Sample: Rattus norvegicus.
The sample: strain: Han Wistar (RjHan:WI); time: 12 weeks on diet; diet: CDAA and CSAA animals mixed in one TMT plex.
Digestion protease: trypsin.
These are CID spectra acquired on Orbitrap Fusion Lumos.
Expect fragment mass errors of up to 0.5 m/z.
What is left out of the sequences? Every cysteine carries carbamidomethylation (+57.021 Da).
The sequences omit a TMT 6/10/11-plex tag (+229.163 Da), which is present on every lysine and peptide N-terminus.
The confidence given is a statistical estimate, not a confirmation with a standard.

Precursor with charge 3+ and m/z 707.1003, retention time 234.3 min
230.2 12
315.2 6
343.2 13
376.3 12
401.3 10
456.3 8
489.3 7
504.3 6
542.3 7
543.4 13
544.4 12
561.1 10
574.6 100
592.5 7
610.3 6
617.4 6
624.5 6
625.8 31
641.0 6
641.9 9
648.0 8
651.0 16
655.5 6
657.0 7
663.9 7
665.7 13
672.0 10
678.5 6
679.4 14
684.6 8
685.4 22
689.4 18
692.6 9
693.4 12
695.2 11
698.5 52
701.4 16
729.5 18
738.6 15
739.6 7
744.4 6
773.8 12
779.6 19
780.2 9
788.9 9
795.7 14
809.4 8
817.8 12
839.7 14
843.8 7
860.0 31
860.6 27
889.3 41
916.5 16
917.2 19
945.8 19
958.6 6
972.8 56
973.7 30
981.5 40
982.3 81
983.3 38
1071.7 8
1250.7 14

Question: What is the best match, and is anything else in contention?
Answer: IVTSNLDKFLELLR 0.99

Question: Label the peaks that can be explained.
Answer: y(3) 401.3, y(7)²⁺ 574.6, y(11)²⁺ 788.9, y(12)²⁺ 839.7, y(13)²⁺ 889.3, b(1) 343.2, b(3) 543.4, b(5) 744.4, b(8)²⁺ 665.7, b(10)²⁺ 795.7, b(11)²⁺ 860.0, b(12)²⁺ 916.5, y(9)-H2O²⁺ 679.4, y(11)-H2O²⁺ 780.2, a(1) 315.2, b(7) or b(13)²⁺ 972.8, precursor-H2O³⁺ 701.4

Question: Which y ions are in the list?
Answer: y3, y7, y11, y12 and y13.

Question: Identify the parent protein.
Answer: Transmembrane protein 214 (Tmem214, A1L1L2), residues 231 to 244.

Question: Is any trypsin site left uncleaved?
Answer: Yes; the enzyme missed 1, after K8.

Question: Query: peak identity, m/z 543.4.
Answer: m/z 543.4 is b(3): the first 3 residues (IVT), charge 1+.